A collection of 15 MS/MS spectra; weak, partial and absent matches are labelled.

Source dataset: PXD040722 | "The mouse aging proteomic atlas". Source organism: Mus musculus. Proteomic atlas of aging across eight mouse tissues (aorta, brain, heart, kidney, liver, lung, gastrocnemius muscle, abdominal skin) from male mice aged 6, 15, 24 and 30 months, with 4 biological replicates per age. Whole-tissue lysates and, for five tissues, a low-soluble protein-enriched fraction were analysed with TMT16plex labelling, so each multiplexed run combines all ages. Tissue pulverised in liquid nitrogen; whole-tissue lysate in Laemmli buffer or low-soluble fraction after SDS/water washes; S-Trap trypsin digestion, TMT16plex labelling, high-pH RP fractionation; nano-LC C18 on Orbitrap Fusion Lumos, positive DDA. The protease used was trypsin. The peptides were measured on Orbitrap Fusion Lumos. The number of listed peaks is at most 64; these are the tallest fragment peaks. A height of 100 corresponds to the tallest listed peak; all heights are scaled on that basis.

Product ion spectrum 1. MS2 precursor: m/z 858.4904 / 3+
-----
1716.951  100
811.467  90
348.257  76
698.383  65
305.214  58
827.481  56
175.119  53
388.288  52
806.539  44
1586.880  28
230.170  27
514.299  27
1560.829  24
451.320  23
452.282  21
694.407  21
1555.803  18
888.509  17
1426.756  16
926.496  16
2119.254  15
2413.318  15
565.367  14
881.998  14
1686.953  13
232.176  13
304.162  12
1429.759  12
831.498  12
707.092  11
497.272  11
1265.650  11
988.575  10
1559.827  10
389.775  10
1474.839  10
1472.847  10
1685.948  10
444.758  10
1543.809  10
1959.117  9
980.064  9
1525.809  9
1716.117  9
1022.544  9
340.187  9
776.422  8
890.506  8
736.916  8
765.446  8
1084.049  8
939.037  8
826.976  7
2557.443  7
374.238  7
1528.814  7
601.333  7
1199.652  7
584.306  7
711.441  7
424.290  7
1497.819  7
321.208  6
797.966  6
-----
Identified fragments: {"y1": 175.119, "y2": 304.162, "y4": 514.299, "y5": 601.333, "y6": 698.383, "y7": 811.467, "y8": 926.496, "y10": 1472.847, "y10^2+": 736.916, "y11": 1586.880, "y12": 1685.948, "y4-NH3": 497.272, "y5-NH3": 584.306, "internal-PIE": 340.187, "internal-NNK[+304.2071]D": 776.422, "whole tag": 305.214, "y12 isotope": 1686.953}
Match: [+304.2071]-C[+45.9877]K[+304.2071]VNNK[+304.2071]DLPSPIER with an M+2 precursor
Estimated confidence: high

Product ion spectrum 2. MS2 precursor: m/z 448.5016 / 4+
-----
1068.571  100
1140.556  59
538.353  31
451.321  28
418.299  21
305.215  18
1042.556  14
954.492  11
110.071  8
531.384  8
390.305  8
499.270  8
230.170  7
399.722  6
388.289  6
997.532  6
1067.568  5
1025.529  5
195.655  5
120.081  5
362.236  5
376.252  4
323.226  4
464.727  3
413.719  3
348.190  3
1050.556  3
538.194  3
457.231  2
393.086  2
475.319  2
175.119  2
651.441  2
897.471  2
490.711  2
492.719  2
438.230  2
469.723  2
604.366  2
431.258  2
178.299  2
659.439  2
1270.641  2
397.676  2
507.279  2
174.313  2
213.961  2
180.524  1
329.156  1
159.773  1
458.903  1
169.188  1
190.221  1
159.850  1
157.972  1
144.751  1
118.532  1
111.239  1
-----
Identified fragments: {"y1": 451.321, "y2": 538.353, "y3": 651.441, "b1": 418.299, "b2": 531.384, "b3": 659.439, "b5": 897.471, "b6": 954.492, "b7": 1025.529, "b8": 1140.556, "a1": 390.305, "a7": 997.532, "whole tag": 305.215}
Match: [TMTpro]-ILQEAGADISK[TMTpro] with a calcium ion in place of two protons (+37.947 Da); the site is not settled
Estimated confidence: high

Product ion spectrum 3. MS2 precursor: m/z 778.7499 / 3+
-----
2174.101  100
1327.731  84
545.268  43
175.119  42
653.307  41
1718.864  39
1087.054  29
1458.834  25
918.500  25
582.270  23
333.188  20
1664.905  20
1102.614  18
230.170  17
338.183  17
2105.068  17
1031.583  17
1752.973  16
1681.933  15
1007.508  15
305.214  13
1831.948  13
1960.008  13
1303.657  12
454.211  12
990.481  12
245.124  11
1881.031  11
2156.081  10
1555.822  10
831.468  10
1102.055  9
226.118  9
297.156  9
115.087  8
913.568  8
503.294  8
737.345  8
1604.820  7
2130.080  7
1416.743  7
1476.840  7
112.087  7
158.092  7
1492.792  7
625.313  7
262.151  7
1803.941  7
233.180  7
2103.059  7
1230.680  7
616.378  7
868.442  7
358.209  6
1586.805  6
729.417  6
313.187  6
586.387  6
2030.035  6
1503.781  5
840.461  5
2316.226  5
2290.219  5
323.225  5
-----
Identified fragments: {"y1": 175.119, "y2": 262.151, "y4": 503.294, "y5": 616.378, "y7": 831.468, "y8": 918.500, "y9": 1031.583, "y10": 1102.614, "y11": 1230.680, "y12": 1327.731, "y15": 1681.933, "y16": 1752.973, "y17": 1881.031, "b1": 454.211, "b2": 582.270, "b3": 653.307, "b6": 1007.508, "b9": 1303.657, "b10": 1416.743, "b11": 1503.781, "b12": 1604.820, "b13": 1718.864, "b14": 1831.948, "b15": 1960.008, "y1-NH3": 158.092, "y2-NH3": 245.124, "y3-NH3": 358.209, "y15-NH3": 1664.905, "b6-NH3": 990.481, "b12-H2O": 1586.805, "a3": 625.313, "internal-PQ": 226.118, "internal-QAP": 297.156, "internal-QAL": 313.187, "imm(R-NH3)": 112.087, "whole tag": 305.214}
Match: [+304.2071]-C[+45.9877]QAPTRPQALSTNLQLSR
Estimated confidence: high

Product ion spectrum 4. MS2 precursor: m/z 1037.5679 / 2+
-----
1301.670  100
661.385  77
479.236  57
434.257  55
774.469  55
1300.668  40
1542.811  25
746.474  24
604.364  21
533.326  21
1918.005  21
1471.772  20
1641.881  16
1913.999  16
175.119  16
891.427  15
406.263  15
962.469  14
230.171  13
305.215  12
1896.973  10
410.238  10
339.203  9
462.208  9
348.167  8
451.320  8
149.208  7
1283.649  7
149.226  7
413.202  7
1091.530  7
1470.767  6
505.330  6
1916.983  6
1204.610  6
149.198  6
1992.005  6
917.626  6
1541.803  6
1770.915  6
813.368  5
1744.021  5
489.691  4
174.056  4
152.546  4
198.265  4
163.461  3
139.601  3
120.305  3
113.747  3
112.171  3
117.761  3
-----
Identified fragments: {"y1": 175.119, "y3": 479.236, "y7": 891.427, "y8": 962.469, "y11": 1300.668, "y13": 1470.767, "y14": 1541.803, "b1": 434.257, "b2": 533.326, "b3": 604.364, "b4": 661.385, "b5": 774.469, "y2-NH3": 348.167, "y3-NH3": 462.208, "y11-NH3": 1283.649, "a1": 406.263, "a2": 505.330, "a5": 746.474, "internal-PLQ": 339.203, "internal-PLQA": 410.238, "internal-PTVD": 413.202, "whole tag": 305.215}
Match: [TMTpro]-EVAGIPLQAPTVDNW[Trp->Kynurenin]R
Estimated confidence: high
Order taken from the database: P6-Q8, P10-D13, N14-W15

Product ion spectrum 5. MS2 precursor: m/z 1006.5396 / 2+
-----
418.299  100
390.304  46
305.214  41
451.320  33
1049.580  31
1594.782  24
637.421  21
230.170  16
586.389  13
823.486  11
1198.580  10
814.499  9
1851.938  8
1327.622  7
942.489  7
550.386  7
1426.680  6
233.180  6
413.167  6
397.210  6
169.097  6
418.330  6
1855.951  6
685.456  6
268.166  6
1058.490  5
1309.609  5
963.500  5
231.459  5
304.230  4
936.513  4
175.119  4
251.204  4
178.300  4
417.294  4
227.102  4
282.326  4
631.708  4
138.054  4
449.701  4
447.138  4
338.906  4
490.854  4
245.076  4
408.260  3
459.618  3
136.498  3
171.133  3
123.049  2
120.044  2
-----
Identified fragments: {"y1": 451.320, "y2": 550.386, "y3": 637.421, "y5": 823.486, "y7": 1049.580, "y8": 1198.580, "y9": 1327.622, "y10": 1426.680, "y12": 1594.782, "b1": 418.299, "b3": 586.389, "b4": 685.456, "b5": 814.499, "b6": 963.500, "y9-H2O": 1309.609, "a1": 390.304, "internal-PA": 169.097, "internal-PE": 227.102, "internal-PAV": 268.166, "internal-PAVE": 397.210, "internal-PEGE": 413.167, "whole tag": 305.214}
Match: [+304.2071]-LPAVEC[+45.9877]PEGESVK[+304.2071]
Estimated confidence: high

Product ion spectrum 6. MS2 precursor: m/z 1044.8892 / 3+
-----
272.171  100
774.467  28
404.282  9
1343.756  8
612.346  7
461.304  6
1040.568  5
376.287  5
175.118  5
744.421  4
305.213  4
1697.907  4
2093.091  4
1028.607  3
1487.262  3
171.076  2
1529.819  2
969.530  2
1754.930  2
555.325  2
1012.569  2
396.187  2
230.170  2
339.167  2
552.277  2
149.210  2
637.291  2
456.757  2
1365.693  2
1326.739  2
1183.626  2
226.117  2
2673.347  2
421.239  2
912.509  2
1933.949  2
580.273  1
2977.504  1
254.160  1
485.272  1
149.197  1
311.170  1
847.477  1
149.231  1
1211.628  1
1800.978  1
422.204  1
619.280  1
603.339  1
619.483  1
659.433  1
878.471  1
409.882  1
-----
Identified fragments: {"y1": 175.118, "y5": 555.325, "y6": 612.346, "y10": 1343.756, "y12": 1529.819, "y14": 1697.907, "y15": 1754.930, "y19": 2093.091, "b1": 404.282, "b2": 461.304, "b5": 744.421, "b7": 912.509, "b8": 969.530, "b9": 1040.568, "y10-NH3": 1326.739, "a1": 376.287, "a9": 1012.569, "internal-GPA": 226.117, "internal-P[Oxidation]GPA": 339.167, "internal-P[Oxidation]GPAG": 396.187, "whole tag": 305.213}
Match: [TMTpro]-VGP[Oxidation]P[Oxidation]GPAGAP[Oxidation]GPAGPAGEP[Oxidation]GK[TMTpro]EGPP[Oxidation]GLR
Estimated confidence: very low

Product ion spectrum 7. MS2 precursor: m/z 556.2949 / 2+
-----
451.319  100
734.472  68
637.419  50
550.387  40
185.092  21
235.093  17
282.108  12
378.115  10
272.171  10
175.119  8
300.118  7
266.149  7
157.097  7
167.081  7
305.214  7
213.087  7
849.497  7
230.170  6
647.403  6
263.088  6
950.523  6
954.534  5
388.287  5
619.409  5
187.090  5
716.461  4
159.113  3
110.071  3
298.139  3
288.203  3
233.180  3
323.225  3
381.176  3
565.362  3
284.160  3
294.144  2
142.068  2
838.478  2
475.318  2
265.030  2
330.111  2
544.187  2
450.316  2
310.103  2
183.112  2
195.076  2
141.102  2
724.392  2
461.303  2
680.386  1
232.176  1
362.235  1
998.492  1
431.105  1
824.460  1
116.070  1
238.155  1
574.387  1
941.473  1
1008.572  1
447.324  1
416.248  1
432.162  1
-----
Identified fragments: {"y1": 451.319, "y2": 550.387, "y3": 637.419, "y4": 734.472, "y5": 849.497, "y6": 998.492, "b2": 263.088, "b3": 378.115, "y3-H2O": 619.409, "y4-H2O": 716.461, "y5-H2O^2+": 416.248, "b5-H2O": 544.187, "a2": 235.093, "internal-PS-CO": 157.097, "internal-PS-H2O": 167.081, "internal-PS": 185.092, "internal-DP": 213.087, "internal-C[+45.9877]D": 265.030, "internal-PSV-H2O": 266.149, "internal-DPS-H2O": 282.108, "internal-PSV": 284.160, "internal-DPS": 300.118, "whole tag": 305.214}
Match: LC[+45.9877]DPSVK[+304.2071]
Estimated confidence: high

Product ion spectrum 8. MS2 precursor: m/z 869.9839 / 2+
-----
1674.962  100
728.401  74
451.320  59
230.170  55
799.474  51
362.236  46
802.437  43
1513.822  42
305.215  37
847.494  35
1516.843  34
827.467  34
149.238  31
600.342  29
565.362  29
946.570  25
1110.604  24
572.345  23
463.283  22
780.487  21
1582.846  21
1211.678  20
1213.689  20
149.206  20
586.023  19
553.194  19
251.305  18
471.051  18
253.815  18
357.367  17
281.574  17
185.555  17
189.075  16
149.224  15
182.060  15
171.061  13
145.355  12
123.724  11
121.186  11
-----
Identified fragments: {"y1": 451.320, "y2": 565.362, "b1": 362.236, "b2": 463.283, "b3": 600.342, "b4": 728.401, "b5": 827.467, "y5-CH4SO": 847.494, "y6-CH4SO": 946.570, "y8-CH4SO": 1211.678, "a3": 572.345, "a5": 799.474, "whole tag": 305.215}
Match: [TMTpro]-GTHQVM[Oxidation]QANK[TMTpro] with an M+1 precursor
Estimated confidence: very high
Order taken from the database: M6-A8

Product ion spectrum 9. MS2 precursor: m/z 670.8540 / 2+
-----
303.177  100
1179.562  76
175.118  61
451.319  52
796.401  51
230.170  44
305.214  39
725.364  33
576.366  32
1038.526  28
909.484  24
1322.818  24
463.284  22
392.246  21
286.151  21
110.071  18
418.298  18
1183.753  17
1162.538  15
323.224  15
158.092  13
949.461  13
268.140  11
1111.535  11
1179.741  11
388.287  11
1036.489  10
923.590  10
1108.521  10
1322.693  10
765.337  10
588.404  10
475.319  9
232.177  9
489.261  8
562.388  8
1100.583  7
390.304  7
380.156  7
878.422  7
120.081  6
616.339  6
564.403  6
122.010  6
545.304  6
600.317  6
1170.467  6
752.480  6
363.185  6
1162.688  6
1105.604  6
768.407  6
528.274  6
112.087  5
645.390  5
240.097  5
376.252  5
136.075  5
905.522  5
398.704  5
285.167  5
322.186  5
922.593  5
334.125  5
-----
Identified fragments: {"y1": 175.118, "y2": 303.177, "y4": 545.304, "y5": 616.339, "y6": 765.337, "y7": 878.422, "y8": 949.461, "b1": 392.246, "b2": 463.284, "b3": 576.366, "b4": 725.364, "b5": 796.401, "b6": 909.484, "b7": 1038.526, "y1-NH3": 158.092, "y2-H2O": 285.167, "y2-NH3": 286.151, "y4-NH3": 528.274, "a5": 768.407, "internal-ALC[+45.9877]": 334.125, "imm(R-NH3)": 112.087, "whole tag": 305.214}
Match: [+304.2071]-SALC[+45.9877]ALEQR
Estimated confidence: high

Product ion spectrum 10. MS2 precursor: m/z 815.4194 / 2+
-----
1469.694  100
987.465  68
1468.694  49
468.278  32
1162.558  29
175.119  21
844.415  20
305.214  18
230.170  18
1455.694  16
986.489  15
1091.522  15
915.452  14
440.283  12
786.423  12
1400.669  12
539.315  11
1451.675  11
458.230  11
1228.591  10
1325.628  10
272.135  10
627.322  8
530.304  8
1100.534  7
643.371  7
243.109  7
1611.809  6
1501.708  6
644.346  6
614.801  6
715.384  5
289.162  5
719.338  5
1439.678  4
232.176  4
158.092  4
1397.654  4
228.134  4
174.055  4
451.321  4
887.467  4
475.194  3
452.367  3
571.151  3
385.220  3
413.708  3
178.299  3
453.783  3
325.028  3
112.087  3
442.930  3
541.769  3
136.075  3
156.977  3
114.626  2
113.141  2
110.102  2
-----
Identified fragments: {"y1": 175.119, "y2": 289.162, "y4": 530.304, "y5": 644.346, "y6": 715.384, "y7": 786.423, "y9": 1091.522, "y10": 1162.558, "b1": 468.278, "b2": 539.315, "b4": 844.415, "b5": 915.452, "b6": 986.489, "b7": 1100.534, "b8": 1228.591, "y1-NH3": 158.092, "y2-NH3": 272.135, "y3-NH3": 385.220, "y5-NH3": 627.322, "y8-NH3": 987.465, "a1": 440.283, "internal-IN": 228.134, "internal-NQ": 243.109, "internal-W[Dioxidation]AAN": 475.194, "imm(R-NH3)": 112.087, "imm(Y)": 136.075, "whole tag": 305.214}
Match: [TMTpro]-YASW[Dioxidation]AANQINR
Estimated confidence: high
Order taken from the database: S3-W4

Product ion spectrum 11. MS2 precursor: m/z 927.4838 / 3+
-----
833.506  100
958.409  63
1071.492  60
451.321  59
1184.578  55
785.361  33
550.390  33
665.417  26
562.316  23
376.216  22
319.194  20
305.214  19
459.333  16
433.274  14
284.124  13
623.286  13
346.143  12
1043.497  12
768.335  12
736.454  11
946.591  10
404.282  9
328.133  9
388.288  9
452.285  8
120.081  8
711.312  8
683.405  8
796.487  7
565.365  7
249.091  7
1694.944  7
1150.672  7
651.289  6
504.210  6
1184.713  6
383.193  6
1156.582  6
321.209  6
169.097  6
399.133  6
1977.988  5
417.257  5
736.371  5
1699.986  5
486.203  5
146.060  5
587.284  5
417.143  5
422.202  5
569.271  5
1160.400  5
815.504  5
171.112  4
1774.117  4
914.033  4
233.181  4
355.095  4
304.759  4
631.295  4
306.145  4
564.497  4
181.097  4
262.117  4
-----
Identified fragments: {"y1": 451.321, "y2": 550.390, "y3": 665.417, "y4": 736.454, "y5": 833.506, "y5^2+": 417.257, "y6": 946.591, "y8": 1150.672, "b1": 433.274, "b2": 562.316, "b3": 711.312, "b4": 768.335, "b5": 958.409, "b6": 1071.492, "b7": 1184.578, "a6": 1043.497, "a7": 1156.582, "internal-PA": 169.097, "internal-TM[+15.9949]": 249.091, "internal-PAD": 284.124, "internal-TGF": 306.145, "internal-PTM[+15.9949]-H2O": 328.133, "internal-PTM[+15.9949]": 346.143, "internal-PADV": 383.193, "internal-PTM[+15.9949]TG": 504.210, "imm(F)": 120.081, "whole tag": 305.214}
Match: [+304.2071]-QEC[+45.9877]GW[+3.9949]LLPTM[+15.9949]TGFLPADVK[+304.2071]
Estimated confidence: very low
Other possibilities: [+304.2071]-QEC[+45.9877]GW[+3.9949]LLP[+15.9949]TMTGFLPADVK[+304.2071] (very low)

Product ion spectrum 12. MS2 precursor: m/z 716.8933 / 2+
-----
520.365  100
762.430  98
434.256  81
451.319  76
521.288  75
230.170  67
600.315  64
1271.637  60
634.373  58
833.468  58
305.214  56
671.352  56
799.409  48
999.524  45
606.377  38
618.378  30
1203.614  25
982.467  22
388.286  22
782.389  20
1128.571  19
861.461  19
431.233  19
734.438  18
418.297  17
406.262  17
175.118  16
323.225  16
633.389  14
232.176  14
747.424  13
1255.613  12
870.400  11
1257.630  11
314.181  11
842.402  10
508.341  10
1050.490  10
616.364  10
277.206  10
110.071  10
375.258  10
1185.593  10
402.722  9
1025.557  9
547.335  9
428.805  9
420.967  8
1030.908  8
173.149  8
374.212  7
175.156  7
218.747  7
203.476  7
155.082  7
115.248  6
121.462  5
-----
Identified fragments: {"y1": 451.319, "y2": 600.315, "y3": 671.352, "y4": 799.409, "y6": 999.524, "b1": 434.256, "b2": 521.288, "b3": 634.373, "b4": 762.430, "b5": 833.468, "b6": 982.467, "y4-NH3": 782.389, "b3-H2O": 616.364, "a1": 406.262, "a3": 606.377, "a4": 734.438, "whole tag": 305.214}
Match: [+304.2071]-ESLQAC[+45.9877]K[+304.2071]
Estimated confidence: low
Other possibilities: [+304.2071]-ESIQAC[+45.9877]K[+304.2071] (low)

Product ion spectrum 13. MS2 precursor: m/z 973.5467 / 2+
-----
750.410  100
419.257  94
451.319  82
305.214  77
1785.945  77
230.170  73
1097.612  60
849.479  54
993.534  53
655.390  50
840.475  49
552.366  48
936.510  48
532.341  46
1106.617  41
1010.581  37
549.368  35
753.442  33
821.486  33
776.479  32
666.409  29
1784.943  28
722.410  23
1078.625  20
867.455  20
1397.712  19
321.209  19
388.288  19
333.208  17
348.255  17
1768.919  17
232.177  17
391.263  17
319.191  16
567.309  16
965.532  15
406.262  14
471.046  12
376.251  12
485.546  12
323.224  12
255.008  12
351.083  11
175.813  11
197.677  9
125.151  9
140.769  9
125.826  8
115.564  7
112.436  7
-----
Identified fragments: {"y1": 451.319, "y2": 552.366, "y3": 666.409, "y4": 753.442, "y5": 840.475, "y7": 1010.581, "y8": 1097.612, "b1": 419.257, "b2": 532.341, "b3": 750.410, "b4": 849.479, "b5": 936.510, "b6": 993.534, "b7": 1106.617, "y10-NH3": 1397.712, "a1": 391.263, "a3": 722.410, "a4": 821.486, "a6": 965.532, "a7": 1078.625, "whole tag": 305.214}
Match: [TMTpro]-NIW[Dioxidation]VSGLSSNTK[TMTpro]
Estimated confidence: high
Order taken from the database: none

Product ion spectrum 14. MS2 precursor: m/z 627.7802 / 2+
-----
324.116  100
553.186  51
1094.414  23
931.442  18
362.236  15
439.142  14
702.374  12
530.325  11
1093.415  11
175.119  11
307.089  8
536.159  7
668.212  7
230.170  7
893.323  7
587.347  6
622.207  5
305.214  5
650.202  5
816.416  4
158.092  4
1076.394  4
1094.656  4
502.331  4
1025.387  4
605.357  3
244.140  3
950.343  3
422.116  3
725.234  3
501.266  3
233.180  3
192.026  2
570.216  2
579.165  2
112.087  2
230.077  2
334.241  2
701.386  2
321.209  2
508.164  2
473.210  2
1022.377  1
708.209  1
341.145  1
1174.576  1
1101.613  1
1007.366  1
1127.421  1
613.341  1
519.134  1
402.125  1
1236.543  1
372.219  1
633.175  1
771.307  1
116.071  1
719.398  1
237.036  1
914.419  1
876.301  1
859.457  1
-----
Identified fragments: {"y1": 175.119, "y2": 324.116, "y3": 439.142, "y4": 553.186, "y5": 668.212, "y6": 725.234, "y8": 893.323, "b1": 362.236, "b3": 530.325, "b4": 587.347, "b5": 702.374, "b6": 816.416, "b7": 931.442, "y1-NH3": 158.092, "y2-NH3": 307.089, "y3-NH3": 422.116, "y4-NH3": 536.159, "y5-H2O": 650.202, "y6-NH3": 708.209, "y8-NH3": 876.301, "b7-NH3": 914.419, "a1": 334.241, "a3": 502.331, "internal-N[+0.9840]N": 230.077, "internal-PAGN[+0.9840]": 341.145, "internal-GN[+0.9840]ND": 402.125, "internal-PAGN[+0.9840]ND": 570.216, "imm(R-NH3)": 112.087, "whole tag": 305.214}
Match: [+304.2071]-GPAGN[+0.9840]NDC[+45.9877]R
Estimated confidence: high

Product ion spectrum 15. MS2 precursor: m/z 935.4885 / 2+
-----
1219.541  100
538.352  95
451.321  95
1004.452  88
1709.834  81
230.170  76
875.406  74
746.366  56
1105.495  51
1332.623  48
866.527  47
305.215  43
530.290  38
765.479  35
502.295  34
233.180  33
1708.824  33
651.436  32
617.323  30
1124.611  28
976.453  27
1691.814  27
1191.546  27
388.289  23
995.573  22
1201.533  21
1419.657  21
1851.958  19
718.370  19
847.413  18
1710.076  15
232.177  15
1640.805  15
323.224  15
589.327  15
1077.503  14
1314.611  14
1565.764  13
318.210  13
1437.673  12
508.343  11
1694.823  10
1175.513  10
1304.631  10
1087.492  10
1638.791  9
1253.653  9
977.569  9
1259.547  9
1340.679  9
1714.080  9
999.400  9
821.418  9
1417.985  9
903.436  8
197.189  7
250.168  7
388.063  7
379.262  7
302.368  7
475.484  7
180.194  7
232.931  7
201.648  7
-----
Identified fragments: {"y1": 451.321, "y2": 538.352, "y3": 651.436, "y4": 765.479, "y5": 866.527, "y6": 995.573, "y7": 1124.611, "y8": 1253.653, "y9": 1340.679, "b3": 530.290, "b4": 617.323, "b5": 746.366, "b6": 875.406, "b7": 1004.452, "b8": 1105.495, "b9": 1219.541, "b10": 1332.623, "b11": 1419.657, "b8-H2O": 1087.492, "b9-H2O": 1201.533, "b10-H2O": 1314.611, "a3": 502.295, "a4": 589.327, "a5": 718.370, "a6": 847.413, "a7": 976.453, "a8": 1077.503, "a9": 1191.546, "a10": 1304.631, "whole tag": 305.215}
Match: [TMTpro]-D[Dehydrated]GASEEETNLSK[TMTpro]
Estimated confidence: high
Order taken from the database: D1-A3